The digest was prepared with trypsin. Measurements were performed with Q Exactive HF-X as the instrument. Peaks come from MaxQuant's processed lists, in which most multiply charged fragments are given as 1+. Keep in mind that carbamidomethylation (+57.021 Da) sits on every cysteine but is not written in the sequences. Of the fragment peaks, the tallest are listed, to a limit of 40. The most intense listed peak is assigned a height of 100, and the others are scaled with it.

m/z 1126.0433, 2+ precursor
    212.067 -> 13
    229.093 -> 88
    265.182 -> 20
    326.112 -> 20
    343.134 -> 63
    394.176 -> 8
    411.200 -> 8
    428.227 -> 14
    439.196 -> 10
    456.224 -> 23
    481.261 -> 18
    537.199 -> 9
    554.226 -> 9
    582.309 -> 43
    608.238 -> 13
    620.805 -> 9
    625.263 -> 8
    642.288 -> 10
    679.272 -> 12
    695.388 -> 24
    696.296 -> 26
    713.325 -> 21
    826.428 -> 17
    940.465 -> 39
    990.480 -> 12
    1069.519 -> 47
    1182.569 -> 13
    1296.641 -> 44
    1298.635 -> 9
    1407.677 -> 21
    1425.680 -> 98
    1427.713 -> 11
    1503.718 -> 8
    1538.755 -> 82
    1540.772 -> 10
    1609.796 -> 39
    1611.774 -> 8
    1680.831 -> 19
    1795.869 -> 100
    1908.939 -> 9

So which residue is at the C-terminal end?
Residue: lysine (K).

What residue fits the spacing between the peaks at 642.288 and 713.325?
The residue mass of alanine (A) is 71.037, which matches the gap of 71.037.

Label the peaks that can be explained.
b2-NH3 212.067 | b2 229.093 | y2 265.182 | b3-NH3 326.112 | b3 343.134 | a4 428.227 | b4-NH3 439.196 | b4 456.224 | y4 481.261 | b5-NH3 554.226 | y5 582.309 | b6-NH3 625.263 | b6 642.288 | y6 695.388 | b7-NH3 696.296 | b7 713.325 | y7 826.428 | y8 940.465 | y9 1069.519 | b11 1182.569 | y11 1296.641 | b13-H2O 1407.677 | b13 1425.680 | y13 1538.755 | y14 1609.796 | y15 1680.831 | y16 1795.869 | y17 1908.939

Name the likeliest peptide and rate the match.
#1 NNNIDAAIENIENMLTSENK[Label:2H(4)] (0.99)

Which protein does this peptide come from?
Leucine-rich PPR motif-containing protein, mitochondrial (LRPPRC, P42704), residues 1190 to 1209.

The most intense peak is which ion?
mz=1795.869; ion=y16; description=the last 16 residues (DAAIENIENMLTSENK), charge 1+

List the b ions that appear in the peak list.
b2, b3, b4, b6, b7, b11 and b13.